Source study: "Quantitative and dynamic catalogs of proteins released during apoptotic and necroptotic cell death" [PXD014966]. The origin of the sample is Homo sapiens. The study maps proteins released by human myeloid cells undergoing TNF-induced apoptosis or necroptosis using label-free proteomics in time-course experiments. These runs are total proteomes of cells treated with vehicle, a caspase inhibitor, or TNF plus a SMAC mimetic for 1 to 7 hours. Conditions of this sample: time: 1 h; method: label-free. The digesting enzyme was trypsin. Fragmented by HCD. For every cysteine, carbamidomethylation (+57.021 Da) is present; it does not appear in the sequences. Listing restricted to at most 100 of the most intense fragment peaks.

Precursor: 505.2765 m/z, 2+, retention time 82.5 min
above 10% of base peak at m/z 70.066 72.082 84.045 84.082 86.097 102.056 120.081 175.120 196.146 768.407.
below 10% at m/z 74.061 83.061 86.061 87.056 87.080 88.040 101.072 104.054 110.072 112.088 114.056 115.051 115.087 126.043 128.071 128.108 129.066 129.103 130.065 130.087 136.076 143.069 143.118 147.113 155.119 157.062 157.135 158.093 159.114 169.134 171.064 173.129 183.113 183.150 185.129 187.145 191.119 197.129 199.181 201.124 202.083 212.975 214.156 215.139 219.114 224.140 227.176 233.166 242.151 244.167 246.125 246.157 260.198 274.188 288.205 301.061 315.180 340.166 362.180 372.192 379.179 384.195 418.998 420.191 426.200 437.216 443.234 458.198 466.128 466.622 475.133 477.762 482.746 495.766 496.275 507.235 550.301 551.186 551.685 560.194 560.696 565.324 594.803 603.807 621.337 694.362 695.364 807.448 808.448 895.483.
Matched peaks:
| m/z | ion |
|---|---|
| 84.045 | Imm-Q-NH3 |
| 86.097 | Imm-L/I |
| 88.040 | Imm-D |
| 101.072 | a1+ |
| 112.088 | Imm-R-NH3 |
| 120.081 | Imm-F |
| 157.135 | internal AL-CO |
| 158.093 | y1-NH3+ |
| 175.120 | y1+ |
| 185.129 | internal AL |
| 191.119 | internal FA-CO |
| 214.156 | a2+ |
| 219.114 | internal FA |
| 224.140 | b2-H2O+ |
| 242.151 | b2+ |
| 372.192 | b3-NH3+ |
| 420.191 | y3-NH3+ |
| 437.216 | y3+ |
| 443.234 | b4-NH3+ |
| 496.275 | prec-H2O++ |
| 550.301 | y4+ |
| 621.337 | y5+ |
| 768.407 | y6+ |
Top hit: QLFALFDR
Match confidence: 99%
Chemical formula: C48H72N12O12; Precursor error: -0.8 ppm; Bond coverage: 5 of 7; Protein match: Lysophosphatidylcholine acyltransferase 2 (LPCAT2, Q7L5N7)